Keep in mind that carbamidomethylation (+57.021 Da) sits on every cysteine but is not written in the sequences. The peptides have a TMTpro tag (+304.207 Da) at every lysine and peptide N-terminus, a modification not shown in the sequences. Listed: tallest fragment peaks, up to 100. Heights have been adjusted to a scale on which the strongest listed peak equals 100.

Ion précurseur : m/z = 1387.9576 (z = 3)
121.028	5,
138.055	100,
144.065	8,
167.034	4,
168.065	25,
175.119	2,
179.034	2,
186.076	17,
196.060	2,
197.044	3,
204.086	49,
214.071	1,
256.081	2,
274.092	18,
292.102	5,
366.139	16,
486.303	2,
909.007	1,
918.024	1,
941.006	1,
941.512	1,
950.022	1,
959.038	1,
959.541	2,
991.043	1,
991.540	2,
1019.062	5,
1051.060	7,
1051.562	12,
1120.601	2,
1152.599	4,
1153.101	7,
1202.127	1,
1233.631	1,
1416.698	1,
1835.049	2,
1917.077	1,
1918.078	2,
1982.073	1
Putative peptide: M[Oxidation]IENGSLSFLPTLR with an N-glycan of about 2264 Da, composition not settled [fairly confident, 90%]
Peaks accounted for: oxonium HexNAc fragment = 138.055, oxonium HexNAc fragment = 144.065, oxonium HexNAc-2H2O = 168.065, y1 = 175.119, oxonium HexNAc-H2O = 186.076, oxonium HexNAc = 204.086, oxonium HexHexNAc = 366.139, y4 = 486.303, Y1^2+ = 1051.060, Y1^2+ isotope = 1051.562, b8 = 1152.599, Y3^2+ = 1233.631

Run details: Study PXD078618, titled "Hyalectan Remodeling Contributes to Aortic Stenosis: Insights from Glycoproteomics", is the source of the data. In terms of species, the sample is from Homo sapiens. The sample: material: aortic valve leaflet; extract: guanidine HCl extract, glycopeptide enriched (HILIC-Z); multiplexed groups: control valve, noncalcified and calcified regions of diseased valve, pooled reference. For digestion, trypsin was used. For these measurements the instrument was Orbitrap Ascend and fragmentation was done by HCD.